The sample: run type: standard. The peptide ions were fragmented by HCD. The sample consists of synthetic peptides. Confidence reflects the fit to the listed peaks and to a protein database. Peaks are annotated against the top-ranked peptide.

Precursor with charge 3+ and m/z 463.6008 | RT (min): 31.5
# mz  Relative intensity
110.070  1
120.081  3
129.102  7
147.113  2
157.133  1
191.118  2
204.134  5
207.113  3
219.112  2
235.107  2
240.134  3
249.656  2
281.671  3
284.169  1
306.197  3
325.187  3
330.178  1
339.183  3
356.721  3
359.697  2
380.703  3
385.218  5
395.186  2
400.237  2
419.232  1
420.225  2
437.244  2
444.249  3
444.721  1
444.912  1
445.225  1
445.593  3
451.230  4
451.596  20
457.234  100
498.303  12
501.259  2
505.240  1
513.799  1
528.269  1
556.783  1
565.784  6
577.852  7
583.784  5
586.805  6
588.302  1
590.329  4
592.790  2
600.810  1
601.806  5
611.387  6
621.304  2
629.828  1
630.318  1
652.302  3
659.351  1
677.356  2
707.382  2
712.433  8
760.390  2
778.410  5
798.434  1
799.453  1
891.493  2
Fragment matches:
* 147.113 = y1 +K
* 284.169 = y2 +H
* 385.218 = y3 +T
* 498.303 = y4 +I
* 249.656 = y4++
* 611.387 = y5 +L
* 306.197 = y5++
* 712.433 = y6 +T
* 356.721 = y6++
* 400.237 = y7++ +S
* 513.799 = y9++ +NI
* 577.852 = y10++ +K
* 235.107 = b2 +SF
* 590.329 = b5 +KNI
* 677.356 = b6 +S
* 339.183 = b6++
* 778.410 = b7 +T
* 891.493 = b8 +L
* 129.102 = y1-H2O
* 659.351 = b6-H2O
* 330.178 = b6-H2O++
* 760.390 = b7-H2O
* 380.703 = b7-H2O++
* 437.244 = b8-H2O++
* 207.113 = a2
* 110.070 = immonium H
* 120.081 = immonium F
Proposed sequence: SFKNISTLITHK
Estimated confidence: 99%
Calculated mass: 1387.7823 Da
Precursor error: -1.3 ppm
Order not shown by the fragments: S1-F2, N4-I5